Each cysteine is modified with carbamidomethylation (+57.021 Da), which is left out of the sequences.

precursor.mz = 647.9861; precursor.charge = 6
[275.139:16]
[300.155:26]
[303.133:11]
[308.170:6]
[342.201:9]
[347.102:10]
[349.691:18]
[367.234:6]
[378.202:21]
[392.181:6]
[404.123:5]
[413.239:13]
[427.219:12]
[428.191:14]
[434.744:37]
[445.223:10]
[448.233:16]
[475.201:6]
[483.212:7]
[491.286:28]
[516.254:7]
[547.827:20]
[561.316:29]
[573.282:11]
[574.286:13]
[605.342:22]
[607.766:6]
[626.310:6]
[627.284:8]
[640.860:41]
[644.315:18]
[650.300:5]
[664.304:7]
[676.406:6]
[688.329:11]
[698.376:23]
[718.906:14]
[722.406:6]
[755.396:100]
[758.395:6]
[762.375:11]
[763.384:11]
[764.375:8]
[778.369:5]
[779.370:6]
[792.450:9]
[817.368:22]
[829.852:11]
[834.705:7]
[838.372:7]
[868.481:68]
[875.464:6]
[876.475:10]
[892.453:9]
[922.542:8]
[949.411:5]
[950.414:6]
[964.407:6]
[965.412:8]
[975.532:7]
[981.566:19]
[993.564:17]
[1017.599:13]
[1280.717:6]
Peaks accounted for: {"448.233": "y3", "561.316": "y4", "698.376": "y5", "349.691": "y5²⁺", "755.396": "y6", "378.202": "y6²⁺", "868.481": "y7", "434.744": "y7²⁺", "981.566": "y8", "491.286": "y8²⁺", "547.827": "y9²⁺", "605.342": "y10²⁺", "1280.717": "y11", "640.860": "y11²⁺", "718.906": "y13²⁺", "445.223": "b4", "516.254": "b5", "573.282": "b6", "644.315": "b7", "607.766": "b11²⁺", "664.304": "b12²⁺", "829.852": "b15²⁺", "834.705": "b23³⁺", "428.191": "b4-NH3", "626.310": "b7-H2O", "949.411": "b17-NH3²⁺", "300.155": "int(ADL)", "308.170": "int(IGH)", "342.201": "int(DLI)", "347.102": "int(CGE)", "404.123": "int(CGEG)", "413.239": "int(ADLI)", "574.286": "b6 M+1"}
Hits:
1. KMANAGAICCHLSEDKQLACGEGVADLIIGHLCIR as its M+2 isotope - 98%
Mods: only the fixed ones | Elemental formula: C161H270N50O51S5 | Backbone bonds with an ion: 18 of 34 | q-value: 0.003 | Precursor neutral mass: 3881.873 Da (M+2 peak)

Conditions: The proteins were cleaved with trypsin.